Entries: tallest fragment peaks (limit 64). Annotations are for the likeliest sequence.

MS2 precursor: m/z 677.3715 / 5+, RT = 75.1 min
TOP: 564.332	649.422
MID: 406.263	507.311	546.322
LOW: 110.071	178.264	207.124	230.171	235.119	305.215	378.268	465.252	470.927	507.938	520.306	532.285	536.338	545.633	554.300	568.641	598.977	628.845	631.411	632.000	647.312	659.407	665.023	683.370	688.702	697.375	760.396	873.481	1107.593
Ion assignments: {"532.285": "y(6)", "647.312": "y(7)", "760.396": "y(8)", "873.481": "y(9)", "1107.593": "y(11)", "554.300": "y(11)++", "628.845": "b(5)++", "697.375": "b(6)++", "465.252": "b(6)+++", "507.938": "b(7)+++", "545.633": "b(8)+++", "598.977": "b(9)+++", "632.000": "b(10)+++", "665.023": "b(11)+++", "688.702": "b(12)+++", "207.124": "PH-CO internal", "235.119": "PH internal", "110.071": "imm H", "305.215": "intact tag"}
Proposed sequence: [TMTpro]-K[TMTpro]TC[Carbamidomethyl]EEHQLC[Carbamidomethyl]VVAVLPHILDTGAAGR - 99%
Modified residues: a TMTpro tag on the N-terminus, a TMTpro tag on K1, carbamidomethylation on C3 and carbamidomethylation on C9; Calculated monoisotopic mass: 3381.8146 Da; Error: +1.9 ppm; Intensity explained: 19%; Taxon: Mus musculus; Order not fixed by the main ion series: K1-E5, V13-L14, P15-H16, T20-R25

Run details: The sample was obtained from Mus musculus. The sample: material: heart. Proteolysis: trypsin. The peptide ions were fragmented by HCD; the mass spectrometer was Orbitrap Fusion Lumos.